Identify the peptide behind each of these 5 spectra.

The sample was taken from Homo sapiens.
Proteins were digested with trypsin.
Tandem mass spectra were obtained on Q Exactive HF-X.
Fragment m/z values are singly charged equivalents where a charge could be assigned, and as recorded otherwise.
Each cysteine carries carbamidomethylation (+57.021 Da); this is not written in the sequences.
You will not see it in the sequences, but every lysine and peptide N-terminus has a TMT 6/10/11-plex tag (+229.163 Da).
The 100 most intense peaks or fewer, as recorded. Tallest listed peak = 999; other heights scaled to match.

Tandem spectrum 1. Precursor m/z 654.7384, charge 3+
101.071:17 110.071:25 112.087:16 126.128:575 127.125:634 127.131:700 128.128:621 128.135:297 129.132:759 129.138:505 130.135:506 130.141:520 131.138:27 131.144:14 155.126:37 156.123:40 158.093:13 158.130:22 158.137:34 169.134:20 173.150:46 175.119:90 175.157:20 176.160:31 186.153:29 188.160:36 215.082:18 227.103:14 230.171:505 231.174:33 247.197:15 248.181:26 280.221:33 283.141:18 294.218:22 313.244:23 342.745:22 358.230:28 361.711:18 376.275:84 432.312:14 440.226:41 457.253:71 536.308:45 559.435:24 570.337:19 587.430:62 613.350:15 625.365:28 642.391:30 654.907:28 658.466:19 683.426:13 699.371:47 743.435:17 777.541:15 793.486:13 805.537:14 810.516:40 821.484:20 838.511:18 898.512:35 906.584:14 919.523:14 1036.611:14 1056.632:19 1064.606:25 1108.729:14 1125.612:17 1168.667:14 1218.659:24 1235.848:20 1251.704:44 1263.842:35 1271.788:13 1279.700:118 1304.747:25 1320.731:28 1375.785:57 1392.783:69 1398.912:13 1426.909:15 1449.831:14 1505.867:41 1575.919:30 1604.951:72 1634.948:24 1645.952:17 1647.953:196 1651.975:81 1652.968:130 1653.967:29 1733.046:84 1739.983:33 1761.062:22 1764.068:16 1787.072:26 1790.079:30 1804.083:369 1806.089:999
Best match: KAFTKYCK
ID confidence: 90%
Mods: only the fixed ones; Molecular formula: C80[13C]16H156N16[15N]4O20S; Source protein: Large ribosomal subunit protein uL3 (RPL3, P39023); Order taken from the database: none
Peak assignments: {"129.132": "reporter ion", "127.131": "reporter ion", "127.125": "reporter ion", "128.128": "reporter ion", "126.128": "reporter ion", "130.141": "reporter ion", "130.135": "reporter ion", "129.138": "reporter ion", "230.171": "whole tag", "128.135": "reporter ion", "376.275": "y1", "587.430": "b1", "1375.785": "y7", "699.371": "y3", "536.308": "y2", "1263.842": "b5", "231.174": "whole tag 13C", "131.138": "reporter ion", "1304.747": "y6", "559.435": "a1", "294.218": "b1²⁺", "1235.848": "a5", "1056.632": "y4", "570.337": "y5-H2O²⁺", "658.466": "b2", "777.541": "a3", "1426.909": "b6", "805.537": "b3", "131.144": "reporter ion", "906.584": "b4", "1398.912": "a6"}

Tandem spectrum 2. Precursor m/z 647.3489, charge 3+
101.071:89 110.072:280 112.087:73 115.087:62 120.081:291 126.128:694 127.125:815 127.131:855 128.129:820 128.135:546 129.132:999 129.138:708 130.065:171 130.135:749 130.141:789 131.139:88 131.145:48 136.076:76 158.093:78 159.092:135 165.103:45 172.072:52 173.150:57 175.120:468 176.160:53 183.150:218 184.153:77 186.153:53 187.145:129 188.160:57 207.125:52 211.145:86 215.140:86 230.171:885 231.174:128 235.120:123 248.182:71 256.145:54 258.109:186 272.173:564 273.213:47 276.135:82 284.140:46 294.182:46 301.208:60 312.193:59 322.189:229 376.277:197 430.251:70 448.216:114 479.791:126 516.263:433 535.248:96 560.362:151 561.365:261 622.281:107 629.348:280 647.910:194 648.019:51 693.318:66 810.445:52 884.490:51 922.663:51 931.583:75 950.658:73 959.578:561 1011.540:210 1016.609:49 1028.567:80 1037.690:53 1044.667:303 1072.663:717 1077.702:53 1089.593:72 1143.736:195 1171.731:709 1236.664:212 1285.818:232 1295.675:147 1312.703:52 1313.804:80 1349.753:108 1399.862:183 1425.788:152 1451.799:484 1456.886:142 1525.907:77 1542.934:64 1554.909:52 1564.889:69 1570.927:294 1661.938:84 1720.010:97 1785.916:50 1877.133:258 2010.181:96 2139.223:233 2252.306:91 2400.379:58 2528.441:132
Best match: NGDLPWPPLRNEFR
ID confidence: 90%
Mods: only the fixed ones; Molecular formula: C86[13C]4H135N24[15N]O23; Source protein: Dihydrofolate reductase (DHFR, P00374); Order taken from the database: N1-D3, P5-W6, P7-E12
Peak assignments: {"129.132": "reporter ion", "230.171": "whole tag", "127.131": "reporter ion", "128.129": "reporter ion", "127.125": "reporter ion", "130.141": "reporter ion", "130.135": "reporter ion", "129.138": "reporter ion", "126.128": "reporter ion", "128.135": "reporter ion", "175.120": "y1", "516.263": "b3", "120.081": "immonium F", "629.348": "b4", "322.189": "y2", "1011.540": "y8-NH3", "159.092": "immonium W", "231.174": "whole tag 13C", "131.139": "reporter ion", "1028.567": "y8", "158.093": "y1-NH3", "112.087": "immonium R-NH3", "131.145": "reporter ion"}

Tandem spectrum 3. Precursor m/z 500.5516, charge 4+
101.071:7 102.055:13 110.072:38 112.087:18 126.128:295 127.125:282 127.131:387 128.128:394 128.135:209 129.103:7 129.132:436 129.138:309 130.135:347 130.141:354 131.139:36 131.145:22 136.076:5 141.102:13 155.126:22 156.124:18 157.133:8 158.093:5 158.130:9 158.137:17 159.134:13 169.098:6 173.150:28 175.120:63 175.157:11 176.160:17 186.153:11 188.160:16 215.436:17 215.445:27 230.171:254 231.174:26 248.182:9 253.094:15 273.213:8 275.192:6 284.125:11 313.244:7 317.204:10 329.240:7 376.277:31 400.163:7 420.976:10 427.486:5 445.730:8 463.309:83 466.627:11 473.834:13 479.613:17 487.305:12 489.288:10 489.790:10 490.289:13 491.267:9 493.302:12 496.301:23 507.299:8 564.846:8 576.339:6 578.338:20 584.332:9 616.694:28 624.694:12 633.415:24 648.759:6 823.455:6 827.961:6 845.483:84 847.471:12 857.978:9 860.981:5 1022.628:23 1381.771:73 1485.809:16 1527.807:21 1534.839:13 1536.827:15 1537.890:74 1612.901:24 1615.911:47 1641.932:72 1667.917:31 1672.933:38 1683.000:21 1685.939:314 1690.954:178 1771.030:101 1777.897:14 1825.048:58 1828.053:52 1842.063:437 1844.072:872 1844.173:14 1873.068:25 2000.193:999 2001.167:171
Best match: SSSKESKDSK
ID confidence: 90%
Mods: only the fixed ones; Molecular formula: C74[13C]16H155N17[15N]4O28; Source protein: SAFB-like transcription modulator (SLTM, Q9NWH9); Order taken from the database: S6-K7
Peak assignments: {"129.132": "reporter ion", "128.128": "reporter ion", "127.131": "reporter ion", "130.141": "reporter ion", "130.135": "reporter ion", "129.138": "reporter ion", "126.128": "reporter ion", "127.125": "reporter ion", "230.171": "whole tag", "128.135": "reporter ion", "463.309": "y2", "131.139": "reporter ion", "376.277": "y1", "231.174": "whole tag 13C", "1022.628": "y5", "496.301": "precursor-NH3⁴⁺", "131.145": "reporter ion", "1683.000": "y9", "578.338": "y3", "102.055": "immonium E", "489.288": "b5²⁺", "489.790": "b5²⁺ 13C", "317.204": "b1", "491.267": "b3", "576.339": "y6²⁺"}

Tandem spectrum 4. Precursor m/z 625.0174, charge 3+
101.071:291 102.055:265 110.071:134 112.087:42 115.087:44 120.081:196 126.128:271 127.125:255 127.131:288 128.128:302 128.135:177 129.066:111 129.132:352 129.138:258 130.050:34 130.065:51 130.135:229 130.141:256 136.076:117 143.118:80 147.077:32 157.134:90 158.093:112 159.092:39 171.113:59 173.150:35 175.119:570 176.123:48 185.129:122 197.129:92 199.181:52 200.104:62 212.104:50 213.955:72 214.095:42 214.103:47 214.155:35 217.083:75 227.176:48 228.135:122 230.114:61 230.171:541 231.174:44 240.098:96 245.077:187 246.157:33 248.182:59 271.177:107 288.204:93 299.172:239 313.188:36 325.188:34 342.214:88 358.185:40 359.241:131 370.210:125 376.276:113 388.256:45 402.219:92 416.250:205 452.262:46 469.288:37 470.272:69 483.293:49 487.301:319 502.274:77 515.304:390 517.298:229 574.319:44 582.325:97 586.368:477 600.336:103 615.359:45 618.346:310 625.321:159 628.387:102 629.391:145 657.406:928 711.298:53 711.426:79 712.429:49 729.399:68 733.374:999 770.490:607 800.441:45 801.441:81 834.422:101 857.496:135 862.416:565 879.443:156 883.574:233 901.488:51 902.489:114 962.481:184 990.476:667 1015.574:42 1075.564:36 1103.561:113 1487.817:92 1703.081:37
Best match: WTTDEQLLAVQAIR
ID confidence: 99%
Mods: only the fixed ones; Molecular formula: C81[13C]4H138N21[15N]O25; Source protein: REST corepressor 2 (RCOR2, Q8IZ40); Order taken from the database: none
Peak assignments: {"733.374": "b4", "657.406": "y6", "990.476": "b6", "770.490": "y7", "175.119": "y1", "862.416": "b5", "230.171": "whole tag", "586.368": "y5", "129.132": "reporter ion", "487.301": "y4", "618.346": "b3", "128.128": "reporter ion", "101.071": "immonium Q", "127.131": "reporter ion", "126.128": "reporter ion", "102.055": "immonium E", "129.138": "reporter ion", "130.141": "reporter ion", "127.125": "reporter ion", "299.172": "internal-AVQ", "883.574": "y8", "130.135": "reporter ion", "517.298": "b2", "416.250": "b1", "245.077": "internal-DE", "962.481": "a6", "128.135": "reporter ion", "359.241": "y3", "370.210": "internal-AVQA", "228.135": "internal-VQ", "185.129": "internal-LA", "1103.561": "b7", "158.093": "y1-NH3", "271.177": "y2-NH3", "600.336": "b3-H2O", "834.422": "a5", "288.204": "y2", "157.134": "internal-LA-CO", "342.214": "y3-NH3", "143.118": "internal-AV-CO", "217.083": "internal-TD", "470.272": "y4-NH3", "729.399": "y13²⁺", "200.104": "internal-QA", "171.113": "internal-AV", "199.181": "internal-LL-CO", "176.123": "y1 13C", "227.176": "internal-LL", "388.256": "a1", "231.174": "whole tag 13C", "112.087": "immonium R-NH3", "159.092": "immonium W", "469.288": "y4-H2O", "313.188": "internal-QAI", "1075.564": "a7"}

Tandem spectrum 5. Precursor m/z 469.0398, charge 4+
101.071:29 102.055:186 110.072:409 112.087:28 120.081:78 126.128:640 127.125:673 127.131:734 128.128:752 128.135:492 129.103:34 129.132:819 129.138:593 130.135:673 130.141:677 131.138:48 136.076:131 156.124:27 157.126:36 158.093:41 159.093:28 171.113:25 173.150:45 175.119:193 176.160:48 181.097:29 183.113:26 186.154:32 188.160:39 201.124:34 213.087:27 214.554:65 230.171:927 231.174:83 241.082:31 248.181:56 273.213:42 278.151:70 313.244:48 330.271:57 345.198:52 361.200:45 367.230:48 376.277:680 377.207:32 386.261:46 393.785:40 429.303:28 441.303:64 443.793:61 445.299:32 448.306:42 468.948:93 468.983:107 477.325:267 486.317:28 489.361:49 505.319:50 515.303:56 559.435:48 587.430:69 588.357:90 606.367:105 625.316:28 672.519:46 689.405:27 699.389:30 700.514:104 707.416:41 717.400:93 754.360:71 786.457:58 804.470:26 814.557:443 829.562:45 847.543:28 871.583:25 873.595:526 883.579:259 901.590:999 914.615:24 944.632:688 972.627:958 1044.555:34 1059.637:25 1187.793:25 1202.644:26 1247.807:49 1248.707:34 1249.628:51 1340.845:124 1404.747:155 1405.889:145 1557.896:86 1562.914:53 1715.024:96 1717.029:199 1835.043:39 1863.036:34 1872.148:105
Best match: KINSAPPTETK
ID confidence: 99%
Mods: only the fixed ones; Molecular formula: C75[13C]12H148N17[15N]3O24; Source protein: Bromodomain adjacent to zinc finger domain protein 1A (BAZ1A, Q9NRL2); Order taken from the database: none
Peak assignments: {"901.590": "b4", "972.627": "b5", "230.171": "whole tag", "129.132": "reporter ion", "128.128": "reporter ion", "127.131": "reporter ion", "944.632": "a5", "376.277": "y1", "130.141": "reporter ion", "127.125": "reporter ion", "130.135": "reporter ion", "126.128": "reporter ion", "129.138": "reporter ion", "873.595": "a4", "128.135": "reporter ion", "814.557": "b3", "477.325": "y2", "883.579": "b4-H2O", "102.055": "immonium E", "606.367": "y3", "700.514": "b2", "588.357": "y3-H2O", "231.174": "whole tag 13C", "587.430": "b1", "786.457": "y5-H2O", "559.435": "a1", "131.138": "reporter ion", "672.519": "a2", "707.416": "y4", "689.405": "y4-H2O", "804.470": "y5"}